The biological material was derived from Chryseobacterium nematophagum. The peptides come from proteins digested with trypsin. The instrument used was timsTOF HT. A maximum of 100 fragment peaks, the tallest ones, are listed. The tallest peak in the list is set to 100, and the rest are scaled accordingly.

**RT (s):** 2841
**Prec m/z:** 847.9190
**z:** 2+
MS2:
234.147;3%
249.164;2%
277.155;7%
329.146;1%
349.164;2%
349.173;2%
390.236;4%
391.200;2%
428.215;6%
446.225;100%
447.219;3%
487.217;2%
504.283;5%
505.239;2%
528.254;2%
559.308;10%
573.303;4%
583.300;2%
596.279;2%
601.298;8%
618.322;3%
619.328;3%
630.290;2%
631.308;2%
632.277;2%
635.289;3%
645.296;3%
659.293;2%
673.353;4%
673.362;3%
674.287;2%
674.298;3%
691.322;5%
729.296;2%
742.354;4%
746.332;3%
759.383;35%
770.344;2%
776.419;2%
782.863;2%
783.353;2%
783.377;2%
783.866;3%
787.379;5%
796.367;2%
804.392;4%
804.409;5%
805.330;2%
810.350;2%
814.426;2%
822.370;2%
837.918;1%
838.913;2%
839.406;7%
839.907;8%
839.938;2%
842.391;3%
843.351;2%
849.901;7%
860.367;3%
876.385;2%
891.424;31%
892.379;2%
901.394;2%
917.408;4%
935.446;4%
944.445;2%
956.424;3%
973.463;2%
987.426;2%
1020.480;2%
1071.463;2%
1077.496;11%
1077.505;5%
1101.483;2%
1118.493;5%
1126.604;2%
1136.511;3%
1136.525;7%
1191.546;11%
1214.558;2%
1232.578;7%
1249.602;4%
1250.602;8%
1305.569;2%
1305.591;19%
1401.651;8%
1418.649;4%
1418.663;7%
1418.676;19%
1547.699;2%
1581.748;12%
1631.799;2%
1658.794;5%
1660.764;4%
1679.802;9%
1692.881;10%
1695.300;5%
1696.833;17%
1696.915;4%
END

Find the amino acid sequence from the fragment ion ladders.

Precursor m/z 847.9190, charge 2+, neutral mass 1693.823 Da.

The y-ion series, read from the C-terminus, with a start of 19.018 (water plus a proton):
y2 234.147: +215.129 = possibly K + S
y3 349.173: +115.026 = D
y4 446.225: +97.052 = P
y5 559.308: +113.083 = L/I
y6 673.353: +114.045 = N
y8 891.424: +218.071 = possibly A + M(+15.99), or M + S
y9 1077.505: +186.081 = W
y10 1191.546: +114.041 = N
y11 1305.591: +114.045 = N
y12 1418.676: +113.085 = L/I
y13 1581.748: +163.072 = Y
Subtract the last y ion from the whole peptide (MH+): 113.08 = L/I

The b series is read from the N-terminus and starts from a proton (1.007):
b2 277.155: +276.148 = possibly L/I + Y
b3 390.236: +113.081 = L/I
b4 504.283: +114.047 = N
b5 618.322: +114.039 = N
b6 804.409: +186.087 = W
b7 935.446: +131.037 = M
b9 1136.525: +201.079 = possibly N + S
b10 1249.602: +113.077 = L/I

Joining the ladders at b 935.446 and y 673.353: 87.04 = S

Putting the steps together: LYLNNWMSNLPD{215.129}. This is not a full sequence. Mass does not tell L from I, so L stands for either.

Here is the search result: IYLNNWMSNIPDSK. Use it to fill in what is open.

SK weighs 215.127, for the gap of 215.129.
Peptide mass: 1693.813 Da (calculated).

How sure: confident, 99%
Matched peaks: 234.147 is y2 | 249.164 is a2 | 277.155 is b2 | 349.173 is y3 | 390.236 is b3 | 391.200 is internal-YLN | 428.215 is y4-H2O | 446.225 is y4 | 504.283 is b4 | 505.239 is internal-YLNN | 528.254 is internal-LNNW | 559.308 is y5 | 596.279 is y10 2+ | 601.298 is b5-NH3 | 618.322 is b5 | 673.353 is y6 | 782.863 is y13-NH3 2+ | 787.379 is b6-NH3 | 804.409 is b6 | 838.913 is p-H2O 2+ | 839.406 is p-NH3 2+ | 839.907 is p-NH3 2+ M+1 | 891.424 is y8 | 935.446 is b7 | 1077.505 is y9 | 1136.525 is b9 | 1191.546 is y10 | 1232.578 is b10-NH3 | 1249.602 is b10 | 1305.591 is y11 | 1401.651 is y12-NH3 | 1418.676 is y12 | 1581.748 is y13